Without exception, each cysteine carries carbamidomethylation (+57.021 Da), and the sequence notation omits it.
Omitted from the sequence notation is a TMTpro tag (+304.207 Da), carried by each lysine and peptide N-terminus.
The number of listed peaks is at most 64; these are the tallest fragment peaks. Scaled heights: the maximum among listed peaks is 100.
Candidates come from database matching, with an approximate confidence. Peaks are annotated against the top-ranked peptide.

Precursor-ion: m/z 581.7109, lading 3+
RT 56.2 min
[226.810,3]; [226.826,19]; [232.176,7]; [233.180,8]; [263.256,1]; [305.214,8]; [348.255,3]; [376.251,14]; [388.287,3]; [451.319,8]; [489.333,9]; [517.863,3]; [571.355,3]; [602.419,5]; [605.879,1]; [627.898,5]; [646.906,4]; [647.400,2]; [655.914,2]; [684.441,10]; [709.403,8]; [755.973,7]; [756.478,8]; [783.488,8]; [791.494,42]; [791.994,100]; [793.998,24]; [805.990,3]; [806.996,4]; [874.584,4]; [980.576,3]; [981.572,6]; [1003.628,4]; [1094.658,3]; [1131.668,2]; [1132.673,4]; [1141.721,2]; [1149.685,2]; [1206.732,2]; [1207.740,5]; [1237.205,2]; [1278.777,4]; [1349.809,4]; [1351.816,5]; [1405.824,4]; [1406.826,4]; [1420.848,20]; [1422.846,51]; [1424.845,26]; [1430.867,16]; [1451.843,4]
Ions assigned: y1 +K = 451.32 | y3 +EE = 709.40 | y4²⁺ +K = 571.36 | y5²⁺ +L = 627.90 | y6²⁺ +L = 684.44 | b1 +A = 376.25 | b2 +L = 489.33 | b3 +L = 602.42 | b4²⁺ +K = 517.86 | b6²⁺ +EE = 646.91 | a1 = 348.26 | whole tag = 305.21
Leading candidate: ALLKEEK
Confidence in the match: strong, 90%
Modified residues: only the fixed ones
Formula: C61[13C]21H142N12[15N]6O21
Monoisotopic mass: 1742.1124 Da
Precursor error: -0.9 ppm
Share of listed intensity explained: 16%
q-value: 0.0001
Neutral mass: 1742.111 Da

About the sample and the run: Protease: trypsin. Instrument | Orbitrap Fusion Lumos.